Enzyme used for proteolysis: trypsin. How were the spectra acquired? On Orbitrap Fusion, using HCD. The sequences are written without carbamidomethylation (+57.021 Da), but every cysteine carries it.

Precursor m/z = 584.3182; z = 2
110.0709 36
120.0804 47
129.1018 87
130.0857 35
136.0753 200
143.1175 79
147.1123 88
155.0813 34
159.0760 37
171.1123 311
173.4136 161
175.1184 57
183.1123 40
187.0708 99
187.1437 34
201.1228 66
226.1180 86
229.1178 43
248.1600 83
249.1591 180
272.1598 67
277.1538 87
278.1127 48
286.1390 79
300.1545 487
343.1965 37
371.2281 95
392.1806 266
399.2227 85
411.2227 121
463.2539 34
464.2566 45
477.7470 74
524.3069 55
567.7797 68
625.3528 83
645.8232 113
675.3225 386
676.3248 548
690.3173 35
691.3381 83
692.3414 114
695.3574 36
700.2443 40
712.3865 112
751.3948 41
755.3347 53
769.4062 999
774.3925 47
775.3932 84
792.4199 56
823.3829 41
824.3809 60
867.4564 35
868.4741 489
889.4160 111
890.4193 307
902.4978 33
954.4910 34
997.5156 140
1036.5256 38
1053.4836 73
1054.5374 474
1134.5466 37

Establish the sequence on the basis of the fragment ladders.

The precursor sits at m/z 584.3182 with charge 2+, so the neutral mass is 1166.622 Da.

y ladder, read from the C-terminal end, beginning with water plus a proton (19.018):
y1 147.1123: +128.0945 = K
y2 248.1600: +101.0477 = T
y3 411.2227: +163.0627 = Y
y4 524.3069: +113.0842 = L/I
y5 625.3528: +101.0459 = T
y6 712.3865: +87.0337 = S
y7 769.4062: +57.0197 = G
y8 868.4741: +99.0679 = V
y9 997.5156: +129.0415 = E
y10 1054.5374: +57.0218 = G
Whole peptide (MH+) minus the last y ion: 113.09 = L/I

b series, reading in from the N-terminus, initial value a proton (1.007):
b2 171.1123: +170.1050 = a gap (could be A + V, or G + L/I, in either order)
b3 300.1545: +129.0422 = E
b4 399.2227: +99.0682 = V

Calculated mass 1166.618 Da; matched peptide LGEVGSTLYTK. The steps do not tell L from I, so the letters chosen there are not shown by the ladders.

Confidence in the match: 0.99
Assigned peaks: 769.4062 [y7], 868.4741 [y8], 300.1545 [b3], 1054.5374 [y10], 171.1123 [b2], 136.0753 [Y immonium], 249.1591 [internal LY-CO], 997.5156 [y9], 411.2227 [y3], 712.3865 [y6], 187.0708 [internal GE], 371.2281 [a4], 147.1123 [y1], 129.1018 [y1-H2O], 277.1538 [internal LY], 399.2227 [b4], 625.3528 [y5], 248.1600 [y2], 286.1390 [internal GEV], 143.1175 [a2], 272.1598 [a3], 201.1228 [internal EV-CO], 524.3069 [y4], 229.1178 [internal EV], 751.3948 [y7-H2O], 1036.5256 [y10-H2O], 159.0760 [internal GE-CO], 695.3574 [y6-NH3], 130.0857 [y1-NH3]